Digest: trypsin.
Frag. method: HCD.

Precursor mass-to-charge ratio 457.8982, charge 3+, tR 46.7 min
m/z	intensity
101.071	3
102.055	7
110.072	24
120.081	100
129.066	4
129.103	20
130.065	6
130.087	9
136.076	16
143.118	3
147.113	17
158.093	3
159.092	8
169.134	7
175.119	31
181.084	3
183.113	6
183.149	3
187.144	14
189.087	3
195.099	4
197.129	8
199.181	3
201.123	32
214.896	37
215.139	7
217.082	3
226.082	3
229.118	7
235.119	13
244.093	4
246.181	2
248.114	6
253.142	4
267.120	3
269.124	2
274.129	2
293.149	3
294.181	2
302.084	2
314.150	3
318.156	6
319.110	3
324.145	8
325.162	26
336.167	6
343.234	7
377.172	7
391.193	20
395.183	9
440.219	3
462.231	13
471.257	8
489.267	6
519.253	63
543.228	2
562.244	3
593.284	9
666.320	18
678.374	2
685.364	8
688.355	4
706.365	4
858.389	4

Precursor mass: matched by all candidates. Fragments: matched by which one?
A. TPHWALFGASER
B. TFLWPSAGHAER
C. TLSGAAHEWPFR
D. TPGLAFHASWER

Answer: A, TPHWALFGASER. A count of matched b and y ions gives 8 for A, 1 for B, 2 for C and 1 for D.

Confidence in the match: 99%
Fragment annotation: 101.071 (internal-GA-CO), 102.055 (imm. E), 110.072 (imm. H), 120.081 (imm. F), 129.066 (internal-GA), 158.093 (y1-NH3), 159.092 (imm. W), 175.119 (y1), 189.087 (internal-SE-CO), 217.082 (internal-SE), 235.119 (internal-PH), 318.156 (b3-H2O), 324.145 (internal-HW), 336.167 (b3), 391.193 (y3), 395.183 (internal-HWA), 462.231 (y4), 519.253 (y5), 593.284 (b5), 666.320 (y6), 678.374 (a6), 688.355 (b6-H2O), 706.365 (b6)